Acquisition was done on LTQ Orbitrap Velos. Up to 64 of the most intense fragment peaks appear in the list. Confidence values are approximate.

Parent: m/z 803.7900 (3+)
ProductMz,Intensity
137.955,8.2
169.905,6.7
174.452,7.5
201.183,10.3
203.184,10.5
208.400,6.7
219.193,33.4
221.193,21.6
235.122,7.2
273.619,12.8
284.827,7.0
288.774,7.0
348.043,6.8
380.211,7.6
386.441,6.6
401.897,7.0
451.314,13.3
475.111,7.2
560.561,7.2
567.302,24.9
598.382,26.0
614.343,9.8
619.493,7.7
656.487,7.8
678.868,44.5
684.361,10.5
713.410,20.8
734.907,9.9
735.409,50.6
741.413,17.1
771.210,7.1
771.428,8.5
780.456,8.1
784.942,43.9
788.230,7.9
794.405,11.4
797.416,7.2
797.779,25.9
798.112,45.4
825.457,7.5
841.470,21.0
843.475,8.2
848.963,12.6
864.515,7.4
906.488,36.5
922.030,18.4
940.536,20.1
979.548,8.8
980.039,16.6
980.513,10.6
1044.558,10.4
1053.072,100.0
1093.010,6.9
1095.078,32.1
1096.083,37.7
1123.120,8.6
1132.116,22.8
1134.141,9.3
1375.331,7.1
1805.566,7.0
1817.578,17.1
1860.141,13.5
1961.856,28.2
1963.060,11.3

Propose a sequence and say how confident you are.
[iTRAQ8plex]-FDK[iTRAQ8plex]NNEIVQDFK[iTRAQ8plex], probability 99%

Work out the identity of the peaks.
735.41 b(7)++
798.11 prec-NH3+++
678.87 b(6)++
784.94 b(8)++
906.49 b(10)++
598.38 y(2)
797.78 prec-H2O+++
567.30 b(2)
841.47 y(4)
713.41 y(3)
940.54 y(5)
922.03 y(10)++
980.04 b(11)++
451.31 y(1)
848.96 b(9)++
614.34 b(5)++
979.55 y(11)++

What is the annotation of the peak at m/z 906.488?
The ion b(10)++ accounts for m/z 906.488: the first 10 residues (FDKNNEIVQD), charge 2+.

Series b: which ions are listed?
b2, b5, b6, b7, b8, b9, b10 and b11.

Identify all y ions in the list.
y1, y2, y3, y4, y5, y10 and y11.

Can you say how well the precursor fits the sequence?
theoretical_mz=803.7895; error=+0.6 ppm.